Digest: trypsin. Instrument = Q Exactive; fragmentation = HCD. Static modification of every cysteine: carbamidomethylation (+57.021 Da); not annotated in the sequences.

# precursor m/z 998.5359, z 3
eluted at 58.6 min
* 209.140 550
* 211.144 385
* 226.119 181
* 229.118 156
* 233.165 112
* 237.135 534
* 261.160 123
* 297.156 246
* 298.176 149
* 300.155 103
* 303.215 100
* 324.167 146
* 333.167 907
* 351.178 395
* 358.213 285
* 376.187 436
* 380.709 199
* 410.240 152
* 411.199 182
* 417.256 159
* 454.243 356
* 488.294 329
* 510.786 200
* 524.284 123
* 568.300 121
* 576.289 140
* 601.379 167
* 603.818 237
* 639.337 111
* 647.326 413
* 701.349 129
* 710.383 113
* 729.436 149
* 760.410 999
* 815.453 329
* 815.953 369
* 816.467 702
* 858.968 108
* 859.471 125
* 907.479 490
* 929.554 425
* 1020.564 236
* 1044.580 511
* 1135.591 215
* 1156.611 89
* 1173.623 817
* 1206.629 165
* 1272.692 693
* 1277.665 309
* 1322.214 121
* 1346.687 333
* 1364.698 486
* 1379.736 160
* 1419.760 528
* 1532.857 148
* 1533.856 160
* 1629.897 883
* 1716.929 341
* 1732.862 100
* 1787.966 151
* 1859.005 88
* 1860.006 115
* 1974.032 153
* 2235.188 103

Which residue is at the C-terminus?
R, arginine.

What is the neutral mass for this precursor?
Evaluating 3 × (m/z − 1.00728) gives 2992.586 Da.

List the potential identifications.
HVNPQAIFIDAASPLFVEDISQIANKR
Match confidence: high

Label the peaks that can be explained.
  209.140 a2
  211.144 internal PL
  226.119 internal PQ
  229.118 internal ID
  233.165 internal IF-CO
  237.135 b2
  261.160 internal IF
  297.156 internal PQA
  298.176 internal SPL
  300.155 internal IDA
  303.215 y2
  324.167 b6++
  333.167 b3-H2O
  351.178 b3
  358.213 internal PLF
  376.187 internal FID
  380.709 b7++
  410.240 internal PQAI
  411.199 internal NPQA
  417.256 y3
  454.243 b8++
  488.294 y4
  510.786 b9++
  568.300 b10++
  576.289 b5
  601.379 y5
  603.818 b11++
  639.337 b12++
  647.326 b6
  701.349 internal PLFVED
  710.383 y12++
  729.436 y6
  760.410 b7
  815.453 y14++
  815.953 y14++ 13C
  816.467 y7
  858.968 y15++
  859.471 y15++ 13C
  907.479 b8
  929.554 y8
  1020.564 b9
  1044.580 y9
  1135.591 b10
  1173.623 y10
  1206.629 b11
  1272.692 y11
  1277.665 b12
  1322.214 y24++
  1346.687 b13-H2O
  1364.698 b13
  1419.760 y12
  1532.857 y13
  1533.856 y13 13C
  1629.897 y14
  1716.929 y15
  1787.966 y16
  1859.005 y17
  1860.006 y17 13C
  1974.032 y18

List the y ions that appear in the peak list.
y2, y3, y4, y5, y6, y7, y8, y9, y10, y11, y12, y13, y14, y15, y16, y17, y18 and y24.

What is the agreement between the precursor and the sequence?
Computed m/z 998.5330, giving +2.9 ppm error.

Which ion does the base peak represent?
m/z 760.410 is identified as b7, representing the first 7 residues (HVNPQAI), charge 1+.